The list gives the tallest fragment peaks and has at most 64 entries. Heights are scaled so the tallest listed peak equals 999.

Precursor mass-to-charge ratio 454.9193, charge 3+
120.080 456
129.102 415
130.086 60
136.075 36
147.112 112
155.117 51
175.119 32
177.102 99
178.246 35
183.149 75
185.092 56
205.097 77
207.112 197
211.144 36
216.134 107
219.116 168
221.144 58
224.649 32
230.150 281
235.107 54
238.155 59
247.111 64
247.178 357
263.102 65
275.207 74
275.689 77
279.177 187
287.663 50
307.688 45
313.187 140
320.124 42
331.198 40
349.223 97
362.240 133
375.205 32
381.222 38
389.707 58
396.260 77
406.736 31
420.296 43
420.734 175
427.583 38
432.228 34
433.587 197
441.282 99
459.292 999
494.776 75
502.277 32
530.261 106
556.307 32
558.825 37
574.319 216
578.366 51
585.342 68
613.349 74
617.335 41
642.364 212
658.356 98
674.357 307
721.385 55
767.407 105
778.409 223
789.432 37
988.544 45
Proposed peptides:
1. M[+15.9949]VKPIGFDPSKK - near certain, 99%
Mods: oxidation on M1 | Molecular formula: C62H103N15O17S | Calculated mass: 1361.7377 Da | Matched intensity: 70% | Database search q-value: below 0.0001 | Measured neutral mass: 1361.736 Da
Explained peaks:
immonium F 120.08
y1-H2O 129.10
y1-NH3 130.09
y1 147.11
internal-GF-CO 177.10
internal-PI-CO 183.15
internal-PS 185.09
internal-GF 205.10
internal-PI 211.14
internal-SK 216.13
a2 219.12
y4-H2O++ 221.14
y4++ 230.15
internal-FD-CO 235.11
b2 247.11
internal-FD 263.10
y2 275.21
y5++ 287.66
internal-PSK 313.19
internal-GFD 320.12
y3 362.24
b3 375.21
y7++ 389.71
internal-KPIG 396.26
precursor-CH4SO+++ 433.59
y4-H2O 441.28
y4 459.29
y9++ 494.78
internal-PIGFD 530.26
y5-H2O 556.31
y10++ 558.83
y5 574.32
b6-CH4SO 578.37
b5 585.34
b6 642.36
y6 721.39
y7 778.41
b7 789.43
y9 988.54

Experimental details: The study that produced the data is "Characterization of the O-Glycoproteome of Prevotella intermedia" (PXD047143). organism=Prevotella intermedia ATCC 25611 = DSM 20706. Experimental condition: strain: ATCC 25611. The digesting enzyme was trypsin. The peptides were measured on Orbitrap Fusion Lumos.